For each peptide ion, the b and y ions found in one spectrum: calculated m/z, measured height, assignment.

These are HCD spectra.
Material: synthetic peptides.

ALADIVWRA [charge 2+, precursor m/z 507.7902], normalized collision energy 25
1. 185.128 0.486 = b2
2. 246.156 0.046 = y2
3. 256.166 0.109 = b3
4. 322.698 0.017 = y5(2+)
5. 371.193 0.180 = b4
6. 415.730 0.020 = y7(2+)
7. 432.235 0.227 = y3
8. 463.266 0.030 = b8(2+)
9. 472.272 0.029 = y8(2+)
10. 484.277 0.075 = b5
11. 531.304 0.433 = y4
12. 583.345 0.033 = b6
13. 644.388 0.219 = y5
14. 759.415 0.580 = y6
15. 769.424 0.007 = b7
16. 830.452 1.000 = y7
17. 943.536 0.012 = y8

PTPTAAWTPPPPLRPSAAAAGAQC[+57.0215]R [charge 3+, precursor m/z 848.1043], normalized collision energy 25
1. 175.119 0.008 = y1
2. 199.108 0.079 = b2
3. 296.160 0.022 = b3
4. 397.208 0.025 = b4
5. 468.245 0.054 = b5
6. 539.282 0.090 = b6
7. 608.304 0.009 = y12(2+)
8. 713.373 0.008 = y14(2+)
9. 725.362 0.090 = b7
10. 742.406 0.009 = b14(2+)
11. 761.899 0.019 = y15(2+)
12. 810.425 0.079 = y16(2+)
13. 826.409 0.151 = b8
14. 858.952 1.000 = y17(2+)
15. 909.476 0.328 = y18(2+)
16. 923.462 0.007 = b9
17. 1002.515 0.223 = y19(2+)
18. 1038.034 0.131 = y20(2+)
19. 1059.500 0.018 = y11
20. 1073.552 0.040 = y21(2+)
21. 1124.076 0.019 = y22(2+)
22. 1172.603 0.161 = y23(2+)

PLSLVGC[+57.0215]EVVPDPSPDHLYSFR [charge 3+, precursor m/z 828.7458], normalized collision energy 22
1. 175.119 0.068 = y1
2. 211.144 0.127 = b2
3. 298.176 0.061 = b3
4. 411.260 0.102 = b4
5. 510.329 0.162 = b5
6. 517.756 0.115 = y8(2+)
7. 609.799 1.000 = y10(2+)
8. 715.839 0.490 = y12(2+)
9. 727.381 0.040 = b7
10. 765.373 0.161 = y13(2+)
11. 814.907 0.064 = y14(2+)
12. 822.426 0.157 = y6
13. 856.423 0.109 = b8
14. 955.492 0.143 = b9
15. 987.954 0.303 = y17(2+)
16. 1037.489 0.099 = y18(2+)
17. 1038.509 0.060 = b19(2+)
18. 1054.560 0.157 = b10
19. 1137.547 0.173 = y20(2+)
20. 1218.590 0.054 = y10
21. 1266.640 0.231 = b12
22. 1430.670 0.065 = y12